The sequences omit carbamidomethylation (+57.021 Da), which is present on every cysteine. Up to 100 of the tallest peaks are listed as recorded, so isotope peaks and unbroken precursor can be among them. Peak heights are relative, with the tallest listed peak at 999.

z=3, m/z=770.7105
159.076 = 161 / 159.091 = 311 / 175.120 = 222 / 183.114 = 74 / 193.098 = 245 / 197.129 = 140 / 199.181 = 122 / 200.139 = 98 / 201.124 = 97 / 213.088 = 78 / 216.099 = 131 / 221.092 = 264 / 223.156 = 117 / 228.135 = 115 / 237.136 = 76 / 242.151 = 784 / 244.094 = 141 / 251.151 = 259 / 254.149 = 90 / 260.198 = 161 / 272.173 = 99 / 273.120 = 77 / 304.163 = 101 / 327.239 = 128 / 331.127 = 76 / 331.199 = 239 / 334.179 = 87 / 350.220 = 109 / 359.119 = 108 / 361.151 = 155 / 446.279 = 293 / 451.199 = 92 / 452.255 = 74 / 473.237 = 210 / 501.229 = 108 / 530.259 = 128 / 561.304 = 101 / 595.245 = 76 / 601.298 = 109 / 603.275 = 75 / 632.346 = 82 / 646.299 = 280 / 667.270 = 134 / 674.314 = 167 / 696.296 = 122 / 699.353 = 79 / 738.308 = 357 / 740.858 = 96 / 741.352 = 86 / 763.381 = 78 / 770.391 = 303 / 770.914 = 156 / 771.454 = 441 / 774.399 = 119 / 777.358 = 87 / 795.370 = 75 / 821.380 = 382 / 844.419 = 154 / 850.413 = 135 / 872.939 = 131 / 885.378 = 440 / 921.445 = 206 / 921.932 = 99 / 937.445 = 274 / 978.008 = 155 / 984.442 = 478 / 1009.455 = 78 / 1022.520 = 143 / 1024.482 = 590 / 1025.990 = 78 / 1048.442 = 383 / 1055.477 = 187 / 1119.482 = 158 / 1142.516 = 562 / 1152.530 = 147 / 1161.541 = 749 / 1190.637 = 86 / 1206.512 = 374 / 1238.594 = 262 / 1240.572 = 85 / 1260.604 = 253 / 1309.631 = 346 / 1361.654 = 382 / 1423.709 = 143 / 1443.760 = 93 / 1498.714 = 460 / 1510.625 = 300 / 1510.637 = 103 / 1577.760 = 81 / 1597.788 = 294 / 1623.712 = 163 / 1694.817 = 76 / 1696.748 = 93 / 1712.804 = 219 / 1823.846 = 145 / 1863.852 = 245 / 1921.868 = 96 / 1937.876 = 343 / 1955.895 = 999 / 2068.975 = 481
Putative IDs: {"AGLLNEDVHTVHSSSMADWLK": "99%"}
Mods: none | Theoretical neutral mass: 2309.1110 Da | Error: -0.6 ppm | Explained intensity: 37% | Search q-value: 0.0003 | From protein: Dihydroxy-acid dehydratase (ilvD, A0ABY3Z167) | Position in protein: 356-376
Explained peaks:
| m/z | ion |
|---|---|
| 1955.895 | y17 |
| 242.151 | b3 |
| 1161.541 | y10 |
| 1024.482 | y9 |
| 2068.975 | y18 |
| 1498.714 | y13 |
| 1361.654 | y12 |
| 1937.876 | y17-H2O |
| 159.091 | imm W |
| 1597.788 | y14 |
| 446.279 | y3 |
| 937.445 | y8 |
| 1260.604 | y11 |
| 1712.804 | y15 |
| 260.198 | y2 |
| 1823.846 | y16-H2O |
| 850.413 | y7 |
| 359.119 | internal NED |
| 561.304 | y4 |
| 740.858 | y13-H2O^2 |
| 632.346 | y5 |
| 1025.990 | y18-H2O^2 |
| 763.381 | y6 |
| 1694.817 | y15-H2O |
| 452.255 | b5-NH3 |

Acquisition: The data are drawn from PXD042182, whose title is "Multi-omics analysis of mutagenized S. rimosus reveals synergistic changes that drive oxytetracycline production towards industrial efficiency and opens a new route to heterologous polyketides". The sample was sourced from Streptomyces rimosus subsp. rimosus. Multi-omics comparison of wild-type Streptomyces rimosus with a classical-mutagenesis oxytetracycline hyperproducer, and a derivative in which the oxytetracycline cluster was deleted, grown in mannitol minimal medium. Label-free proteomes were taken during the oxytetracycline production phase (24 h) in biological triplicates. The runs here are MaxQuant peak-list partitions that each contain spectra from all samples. Digestion: trypsin. The instrument in this experiment was Q Exactive HF. Fragments with a clear isotope pattern were recalculated as singly charged ions.